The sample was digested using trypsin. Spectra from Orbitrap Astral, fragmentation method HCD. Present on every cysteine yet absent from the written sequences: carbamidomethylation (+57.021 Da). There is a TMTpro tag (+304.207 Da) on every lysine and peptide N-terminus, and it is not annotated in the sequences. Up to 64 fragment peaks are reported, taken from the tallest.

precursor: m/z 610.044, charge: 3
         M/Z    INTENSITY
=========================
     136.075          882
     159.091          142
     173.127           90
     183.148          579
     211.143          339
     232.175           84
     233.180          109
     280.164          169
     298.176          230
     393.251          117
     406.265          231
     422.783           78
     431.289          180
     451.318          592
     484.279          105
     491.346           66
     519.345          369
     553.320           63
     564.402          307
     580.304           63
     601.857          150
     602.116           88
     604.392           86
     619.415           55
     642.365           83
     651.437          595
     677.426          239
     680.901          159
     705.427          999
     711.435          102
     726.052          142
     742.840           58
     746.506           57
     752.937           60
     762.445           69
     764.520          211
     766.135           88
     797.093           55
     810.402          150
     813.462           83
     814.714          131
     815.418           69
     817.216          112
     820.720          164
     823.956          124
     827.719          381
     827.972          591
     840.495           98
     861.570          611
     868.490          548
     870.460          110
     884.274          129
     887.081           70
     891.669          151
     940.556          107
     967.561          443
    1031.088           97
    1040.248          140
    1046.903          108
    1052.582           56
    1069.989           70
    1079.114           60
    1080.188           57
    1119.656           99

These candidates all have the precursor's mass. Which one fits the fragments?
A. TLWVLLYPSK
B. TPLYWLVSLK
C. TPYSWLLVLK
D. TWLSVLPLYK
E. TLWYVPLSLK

The peptide is TLWYVPLSLK (E).

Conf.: 99%
Peaks accounted for: 136.08 = Y immonium; 159.09 = W immonium; 183.15 = PL-CO internal; 211.14 = PL internal; 280.16 = PLS-H2O internal; 298.18 = PLS internal; 406.27 = b1; 422.78 = y5-NH3^2; 431.29 = y5^2; 451.32 = y1; 491.35 = a2; 519.35 = b2; 564.40 = y2; 651.44 = y3; 677.43 = a3; 705.43 = b3; 746.51 = y4-H2O; 764.52 = y4; 840.50 = a4; 861.57 = y5; 868.49 = b4; 967.56 = b5